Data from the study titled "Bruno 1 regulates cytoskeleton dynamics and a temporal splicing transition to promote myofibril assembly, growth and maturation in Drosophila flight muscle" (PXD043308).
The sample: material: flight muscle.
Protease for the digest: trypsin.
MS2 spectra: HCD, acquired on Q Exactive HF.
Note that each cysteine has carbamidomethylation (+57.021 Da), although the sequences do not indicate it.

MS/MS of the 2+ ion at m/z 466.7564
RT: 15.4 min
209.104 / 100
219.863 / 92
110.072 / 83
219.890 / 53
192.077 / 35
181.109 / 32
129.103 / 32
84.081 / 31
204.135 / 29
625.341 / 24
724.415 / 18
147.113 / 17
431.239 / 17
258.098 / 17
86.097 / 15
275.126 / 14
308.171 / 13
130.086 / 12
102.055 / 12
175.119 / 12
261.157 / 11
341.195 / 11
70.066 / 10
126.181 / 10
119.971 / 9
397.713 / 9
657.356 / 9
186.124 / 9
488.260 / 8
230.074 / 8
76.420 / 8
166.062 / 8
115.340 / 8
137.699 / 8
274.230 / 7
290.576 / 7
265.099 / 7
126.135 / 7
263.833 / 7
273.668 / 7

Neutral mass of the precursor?
Neutral mass: 931.498 Da; formula: (m/z − 1.00728) × 2.

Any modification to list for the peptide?
No.

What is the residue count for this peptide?
It contains 9 residues.

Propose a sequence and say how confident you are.
AHVANVHGK
Assignment confidence: 0.99

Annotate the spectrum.
84.08 = K-NH3 immonium, 110.07 = H immonium, 129.10 = y1-H2O, 130.09 = y1-NH3, 147.11 = y1, 181.11 = a2, 186.12 = y2-H2O, 204.14 = y2, 209.10 = b2, 308.17 = b3, 341.20 = y3, 431.24 = y8++, 625.34 = y6, 724.42 = y7

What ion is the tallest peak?
Assignment for m/z 209.104: b2, i.e. the first 2 residues (AH), charge 1+.